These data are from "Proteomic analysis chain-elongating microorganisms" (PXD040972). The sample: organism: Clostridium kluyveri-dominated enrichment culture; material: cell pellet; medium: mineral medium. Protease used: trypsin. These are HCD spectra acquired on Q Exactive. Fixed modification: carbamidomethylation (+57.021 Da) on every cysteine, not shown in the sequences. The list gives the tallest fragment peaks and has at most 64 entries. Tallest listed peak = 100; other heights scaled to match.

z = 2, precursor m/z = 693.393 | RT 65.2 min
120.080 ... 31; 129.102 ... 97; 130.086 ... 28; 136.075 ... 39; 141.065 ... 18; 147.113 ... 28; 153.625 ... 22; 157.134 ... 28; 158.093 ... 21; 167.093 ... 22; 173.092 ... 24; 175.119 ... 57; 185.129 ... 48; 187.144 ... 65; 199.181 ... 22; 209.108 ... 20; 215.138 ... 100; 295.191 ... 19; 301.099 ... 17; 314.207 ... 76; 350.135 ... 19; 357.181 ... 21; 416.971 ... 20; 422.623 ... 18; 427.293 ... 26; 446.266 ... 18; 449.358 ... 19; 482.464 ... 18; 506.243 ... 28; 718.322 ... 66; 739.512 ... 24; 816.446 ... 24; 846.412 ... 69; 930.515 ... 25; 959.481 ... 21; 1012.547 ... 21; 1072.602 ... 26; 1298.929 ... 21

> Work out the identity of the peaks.
175.119	y(1)
506.243	y(4)
718.322	y(6)
846.412	y(7)
959.481	y(8)
1072.602	y(9)
215.138	b(2)
314.207	b(3)
427.293	b(4)
158.093	y(1)-NH3
187.144	a(2)

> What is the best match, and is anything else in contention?
TLVLIKPDAMER, near certain

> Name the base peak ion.
The peak at m/z 215.138 is b(2): the first 2 residues (TL), charge 1+.